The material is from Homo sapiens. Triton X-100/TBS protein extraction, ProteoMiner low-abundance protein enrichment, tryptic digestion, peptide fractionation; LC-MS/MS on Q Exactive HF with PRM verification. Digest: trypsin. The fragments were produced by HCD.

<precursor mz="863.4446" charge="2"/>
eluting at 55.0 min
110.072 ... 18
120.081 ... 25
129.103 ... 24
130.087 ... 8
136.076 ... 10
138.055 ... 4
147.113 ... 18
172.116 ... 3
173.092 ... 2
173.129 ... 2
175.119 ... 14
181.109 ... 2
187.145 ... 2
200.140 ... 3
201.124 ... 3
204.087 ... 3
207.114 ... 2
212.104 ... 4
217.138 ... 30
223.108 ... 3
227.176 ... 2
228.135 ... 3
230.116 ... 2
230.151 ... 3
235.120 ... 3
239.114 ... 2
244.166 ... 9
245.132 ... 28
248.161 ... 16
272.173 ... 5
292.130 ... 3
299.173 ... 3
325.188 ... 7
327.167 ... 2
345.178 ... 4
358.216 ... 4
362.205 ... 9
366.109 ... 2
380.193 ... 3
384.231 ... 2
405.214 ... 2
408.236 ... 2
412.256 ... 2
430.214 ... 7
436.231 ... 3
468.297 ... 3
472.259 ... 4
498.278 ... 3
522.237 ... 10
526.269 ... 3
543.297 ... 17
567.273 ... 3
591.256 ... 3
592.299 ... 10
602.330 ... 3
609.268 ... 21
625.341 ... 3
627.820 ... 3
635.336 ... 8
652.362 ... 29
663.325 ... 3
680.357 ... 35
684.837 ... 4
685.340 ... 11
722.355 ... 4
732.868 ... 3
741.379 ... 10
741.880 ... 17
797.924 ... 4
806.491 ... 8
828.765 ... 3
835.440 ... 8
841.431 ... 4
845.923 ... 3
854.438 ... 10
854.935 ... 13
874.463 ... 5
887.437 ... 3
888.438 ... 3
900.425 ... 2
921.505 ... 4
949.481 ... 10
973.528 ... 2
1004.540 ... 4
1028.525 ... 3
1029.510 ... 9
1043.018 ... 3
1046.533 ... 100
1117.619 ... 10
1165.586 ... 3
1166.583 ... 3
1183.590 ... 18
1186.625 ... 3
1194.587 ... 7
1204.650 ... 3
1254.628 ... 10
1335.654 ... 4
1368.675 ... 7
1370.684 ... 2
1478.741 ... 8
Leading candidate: MLLNAHPNLLSC[Carbamidomethyl]NTK
How sure: 0.99
Other possibilities: n/a
Modifications: carbamidomethylation on C12
Formula: C73H124N22O22S2
Monoisotopic mass: 1724.8702 Da
Error: +2.6 ppm
Intensity explained: 76%
Organism: Homo sapiens
Peak labels:
| m/z | ion |
|---|---|
| 110.072 | Imm-H |
| 129.103 | y(1)-H2O |
| 130.087 | y(1)-NH3 |
| 147.113 | y(1) |
| 173.129 | LS-CO internal |
| 200.140 | LN-CO internal |
| 201.124 | LS internal |
| 212.104 | PN internal |
| 217.138 | a(2) |
| 227.176 | LL internal |
| 228.135 | LN internal |
| 230.151 | y(2)-H2O |
| 235.120 | HP internal |
| 245.132 | b(2) |
| 248.161 | y(2) |
| 299.173 | LNA internal |
| 325.188 | PNL internal |
| 345.178 | y(3)-NH3 |
| 358.216 | b(3) |
| 362.205 | y(3) |
| 412.256 | LLNA internal |
| 436.231 | LNAH internal |
| 472.259 | b(4) |
| 522.237 | y(4) |
| 526.269 | b(5)-NH3 |
| 543.297 | b(5) |
| 591.256 | y(5)-H2O |
| 592.299 | y(10)(2+) |
| 609.268 | y(5) |
| 627.820 | y(11)(2+) |
| 652.362 | a(6) |
| 663.325 | b(6)-NH3 |
| 680.357 | b(6) |
| 684.837 | y(12)(2+) |
| 685.340 | PNLLSC[Carbamidomethyl] internal |
| 722.355 | y(6) |
| 732.868 | y(13)-NH3(2+) |
| 741.379 | y(13)(2+) |
| 741.880 | y(13)(2+) isotope |
| 797.924 | y(14)(2+) |
| 835.440 | y(7) |
| 854.438 | precursor-H2O(2+) |
| 854.935 | precursor-NH3(2+) |
| 949.481 | y(8) |
| 1004.540 | b(9) |
| 1028.525 | y(9)-H2O |
| 1029.510 | y(9)-NH3 |
| 1046.533 | y(9) |
| 1117.619 | b(10) |
| 1165.586 | y(10)-H2O |
| 1166.583 | y(10)-H2O isotope |
| 1183.590 | y(10) |
| 1204.650 | b(11) |
| 1254.628 | y(11) |
| 1368.675 | y(12) |
| 1478.741 | b(13) |